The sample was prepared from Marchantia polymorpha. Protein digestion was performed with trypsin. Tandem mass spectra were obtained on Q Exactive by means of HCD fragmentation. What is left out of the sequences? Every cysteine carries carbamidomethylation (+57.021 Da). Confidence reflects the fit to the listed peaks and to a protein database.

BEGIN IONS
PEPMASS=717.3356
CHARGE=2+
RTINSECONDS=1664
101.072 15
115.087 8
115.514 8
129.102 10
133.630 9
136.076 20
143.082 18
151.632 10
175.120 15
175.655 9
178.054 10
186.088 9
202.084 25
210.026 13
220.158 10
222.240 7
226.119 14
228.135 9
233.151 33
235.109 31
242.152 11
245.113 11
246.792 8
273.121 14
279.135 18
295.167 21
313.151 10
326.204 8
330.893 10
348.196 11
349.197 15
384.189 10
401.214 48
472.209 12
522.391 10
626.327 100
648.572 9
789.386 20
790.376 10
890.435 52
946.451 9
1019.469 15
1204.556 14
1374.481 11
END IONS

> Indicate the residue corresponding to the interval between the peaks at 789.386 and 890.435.
Measured gap 101.049 versus residue mass 101.048: a match to threonine (T).

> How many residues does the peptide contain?
A total of 13 residues.

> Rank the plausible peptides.
AASGQETYPQPER
Probability correct: 0.99

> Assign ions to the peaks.
y1 +R = 175.120; y3 +PE = 401.214; y5 +PQ = 626.327; y6 +Y = 789.386; y7 +T = 890.435; y8 +E = 1019.469; y10 +GQ = 1204.556; b2 +AA = 143.082; y3-NH3 = 384.189; a2 = 115.087; int(GQ) = 186.088; int(PQ) = 226.119; int(SGQ) = 273.121; imm(Q) = 101.072; imm(Y) = 136.076